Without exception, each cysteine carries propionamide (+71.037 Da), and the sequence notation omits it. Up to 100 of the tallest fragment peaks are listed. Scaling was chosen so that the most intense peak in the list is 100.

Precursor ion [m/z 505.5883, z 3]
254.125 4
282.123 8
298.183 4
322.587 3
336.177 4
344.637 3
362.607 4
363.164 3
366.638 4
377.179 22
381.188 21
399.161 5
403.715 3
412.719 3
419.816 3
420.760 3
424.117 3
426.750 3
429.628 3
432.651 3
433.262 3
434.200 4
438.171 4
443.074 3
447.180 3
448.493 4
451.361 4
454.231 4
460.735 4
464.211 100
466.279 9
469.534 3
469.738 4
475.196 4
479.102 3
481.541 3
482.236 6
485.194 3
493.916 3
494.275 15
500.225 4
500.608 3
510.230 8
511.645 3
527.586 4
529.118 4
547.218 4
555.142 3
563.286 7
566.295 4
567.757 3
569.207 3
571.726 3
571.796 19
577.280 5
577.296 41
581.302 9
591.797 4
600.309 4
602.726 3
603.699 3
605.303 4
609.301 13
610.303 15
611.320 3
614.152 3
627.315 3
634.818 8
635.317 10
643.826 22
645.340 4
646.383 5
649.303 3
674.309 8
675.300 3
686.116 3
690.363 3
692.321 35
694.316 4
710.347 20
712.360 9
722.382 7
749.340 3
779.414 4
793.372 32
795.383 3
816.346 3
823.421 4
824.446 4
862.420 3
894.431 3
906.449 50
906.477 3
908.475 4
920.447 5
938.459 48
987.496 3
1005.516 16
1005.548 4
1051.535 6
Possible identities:
* DLSGHVLTDISSN(+0.98)R	0.98
Modifications: deamidation on N13; Elemental formula: C62H103N19O25; Precursor mass error: +3.8 ppm; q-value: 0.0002; Protein: Protein ZNF365 (ZNF365, Q70YC5); Organism: Homo sapiens; Precursor neutral mass: 1513.743 Da
Interpreted peaks: 464.211 (y4) | 906.449 (y8) | 938.459 (b9) | 577.296 (y5) | 692.321 (y6) | 793.372 (y7) | 643.826 (y12^2+) | 377.179 (y3) | 381.188 (internal SGHV) | 571.796 (y10^2+) | 1005.516 (y9) | 609.301 (b6) | 635.317 (y12-17^2+) | 581.302 (a6) | 510.230 (b5) | 634.818 (y12-18^2+) | 674.309 (y6-18) | 722.382 (b7) | 563.286 (y10-17^2+) | 1051.535 (b10) | 482.236 (a5) | 920.447 (b9-18) | 469.738 (b9^2+) | 823.421 (b8) | 460.735 (b9-18^2+) | 591.797 (y11-17^2+) | 600.309 (y11^2+) | 675.300 (y6-17) | 447.180 (y4-17)

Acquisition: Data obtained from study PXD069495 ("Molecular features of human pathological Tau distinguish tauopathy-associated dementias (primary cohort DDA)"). Species: Homo sapiens. Experimental condition: material: cerebral cortex; clinical group: Alzheimer disease; extract: sarkosyl-insoluble fraction. Digestion enzyme: trypsin. The peptides were measured on timsTOF Pro.